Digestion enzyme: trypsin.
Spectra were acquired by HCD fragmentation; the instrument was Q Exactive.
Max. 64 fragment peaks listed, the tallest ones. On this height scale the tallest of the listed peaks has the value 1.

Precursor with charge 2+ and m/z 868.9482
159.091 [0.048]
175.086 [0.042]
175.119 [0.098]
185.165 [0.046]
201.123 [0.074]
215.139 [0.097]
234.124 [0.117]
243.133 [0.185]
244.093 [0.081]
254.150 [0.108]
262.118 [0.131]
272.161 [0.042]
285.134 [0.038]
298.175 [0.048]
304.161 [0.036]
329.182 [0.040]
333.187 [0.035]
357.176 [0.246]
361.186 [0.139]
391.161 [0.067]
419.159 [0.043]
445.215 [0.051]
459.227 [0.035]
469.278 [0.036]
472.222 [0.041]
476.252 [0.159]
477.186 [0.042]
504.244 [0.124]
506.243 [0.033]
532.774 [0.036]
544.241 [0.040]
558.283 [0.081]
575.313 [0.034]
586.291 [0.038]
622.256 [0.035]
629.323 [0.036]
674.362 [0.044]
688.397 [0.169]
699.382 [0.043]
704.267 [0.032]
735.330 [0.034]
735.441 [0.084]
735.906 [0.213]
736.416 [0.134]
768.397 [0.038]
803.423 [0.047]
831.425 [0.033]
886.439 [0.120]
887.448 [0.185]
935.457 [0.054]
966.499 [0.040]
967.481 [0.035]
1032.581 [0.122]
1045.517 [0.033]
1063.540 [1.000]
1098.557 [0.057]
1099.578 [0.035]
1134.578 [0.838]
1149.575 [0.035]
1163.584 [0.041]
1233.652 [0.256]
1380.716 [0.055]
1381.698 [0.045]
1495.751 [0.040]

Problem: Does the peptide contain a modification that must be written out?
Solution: No, there is none to report.

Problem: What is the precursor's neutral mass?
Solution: 1735.882 Da, from (m/z − 1.00728) × 2.

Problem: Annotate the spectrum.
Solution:
y1 +R: 175.119
y2 +E: 304.161
y6: 688.397
y7 +D: 803.423
y9 +PY: 1063.540
y10 +A: 1134.578
y11 +V: 1233.652
y12 +F: 1380.716
b2 +LE: 243.133
b3 +N: 357.176
b4 +F: 504.244
b5-17: 586.291
a2: 215.139
a3: 329.182
a4: 476.252
int(TV): 201.123
int(NF-28): 234.124
int(EN): 244.093
int(ATV-18): 254.150
int(NF): 262.118
int(ATV): 272.161
int(NFV): 361.186
int(ENF): 391.161

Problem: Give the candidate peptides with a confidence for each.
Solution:
1. LENFVAPYDATVIER 99%

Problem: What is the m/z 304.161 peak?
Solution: m/z 304.161: y2, the last 2 residues (ER), charge 1+.

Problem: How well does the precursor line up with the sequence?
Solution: The calculated m/z comes out at 868.9463, for an error of +2.2 ppm.

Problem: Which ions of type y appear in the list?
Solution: y1, y2, y6, y7, y9, y10, y11 and y12.

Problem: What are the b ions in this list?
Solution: b2, b3 and b4.